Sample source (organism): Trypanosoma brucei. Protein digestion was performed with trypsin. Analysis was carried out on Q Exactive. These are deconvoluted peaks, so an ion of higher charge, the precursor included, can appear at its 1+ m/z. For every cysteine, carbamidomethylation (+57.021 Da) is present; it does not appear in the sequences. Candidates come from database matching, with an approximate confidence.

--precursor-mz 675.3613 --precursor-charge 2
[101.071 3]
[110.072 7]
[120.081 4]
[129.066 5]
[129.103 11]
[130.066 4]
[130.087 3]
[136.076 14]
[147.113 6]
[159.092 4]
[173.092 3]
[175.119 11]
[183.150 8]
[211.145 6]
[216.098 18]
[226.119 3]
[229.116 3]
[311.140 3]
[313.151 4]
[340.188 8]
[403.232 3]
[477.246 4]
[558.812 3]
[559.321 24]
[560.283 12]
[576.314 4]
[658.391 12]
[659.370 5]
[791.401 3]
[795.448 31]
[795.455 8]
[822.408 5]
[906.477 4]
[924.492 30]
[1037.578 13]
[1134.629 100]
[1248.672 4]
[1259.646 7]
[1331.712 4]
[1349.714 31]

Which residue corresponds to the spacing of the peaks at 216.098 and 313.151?
For a gap of 97.053, the match is proline (P), with residue mass 97.053.

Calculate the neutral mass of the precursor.
1348.708 Da, which is the difference m/z − 1.00728 multiplied by 2.

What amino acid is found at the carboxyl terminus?
R, arginine.

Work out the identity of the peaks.
y10: 1134.629
p: 1349.714
y7: 795.448
y8: 924.492
y5: 559.321
b2: 216.098
y9: 1037.578
y6: 658.391
y1: 175.119
internal PLE: 340.188
internal PL-28: 183.150
immonium H: 110.072
internal PL: 211.145
internal PLEHV: 576.314
y11: 1248.672
b3: 313.151
y8-18: 906.477
internal PLEH: 477.246
y3: 403.232
b7: 791.401
y10-18^2+: 558.812

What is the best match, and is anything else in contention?
TNPLEHVGVVER
Chance of being right: 99%

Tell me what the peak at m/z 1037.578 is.
Ion: y9. m/z: 1037.578. Corresponds to the last 9 residues (LEHVGVVER), charge 1+.

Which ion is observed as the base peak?
At m/z 1134.629 the ion is y10, which denotes the last 10 residues (PLEHVGVVER), charge 1+.

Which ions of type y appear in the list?
y1, y3, y5, y6, y7, y8, y9, y10 and y11.